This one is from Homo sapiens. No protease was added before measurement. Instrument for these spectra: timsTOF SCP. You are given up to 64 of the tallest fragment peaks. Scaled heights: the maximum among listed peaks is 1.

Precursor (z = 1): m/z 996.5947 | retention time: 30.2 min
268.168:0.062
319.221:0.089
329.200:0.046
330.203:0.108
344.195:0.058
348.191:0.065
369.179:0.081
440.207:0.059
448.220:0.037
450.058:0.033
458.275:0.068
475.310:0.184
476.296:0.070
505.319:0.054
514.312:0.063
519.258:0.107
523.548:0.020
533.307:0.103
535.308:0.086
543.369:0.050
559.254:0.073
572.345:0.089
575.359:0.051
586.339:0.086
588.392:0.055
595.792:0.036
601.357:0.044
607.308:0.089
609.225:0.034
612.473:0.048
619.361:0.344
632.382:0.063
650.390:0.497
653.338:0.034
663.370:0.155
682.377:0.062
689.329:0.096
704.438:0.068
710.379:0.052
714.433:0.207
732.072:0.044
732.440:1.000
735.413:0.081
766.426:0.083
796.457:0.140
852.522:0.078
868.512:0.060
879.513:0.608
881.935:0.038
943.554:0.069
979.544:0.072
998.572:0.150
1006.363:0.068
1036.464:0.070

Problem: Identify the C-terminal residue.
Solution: Valine (V).

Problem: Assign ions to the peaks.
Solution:
319.221	a3
348.191	int SIF
458.275	b4-NH3
475.310	b4
514.312	b5-H2O
601.357	b6-H2O
619.361	b6
632.382	y6-H2O
650.390	y6
714.433	b7-H2O
732.440	b7
868.512	y8
879.513	b8
979.544	precursor-NH3

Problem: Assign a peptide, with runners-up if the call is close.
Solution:
#1 KAFKGSIFV (prob. 99%)

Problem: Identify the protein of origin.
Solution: Lupus La protein (SSB, P05455), residues 148 to 156.

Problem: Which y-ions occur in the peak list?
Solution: y6 and y8.

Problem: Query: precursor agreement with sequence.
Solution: The calculated value is m/z 996.5877, and the resulting error is +7.0 ppm.

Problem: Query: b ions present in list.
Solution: b4, b6, b7 and b8.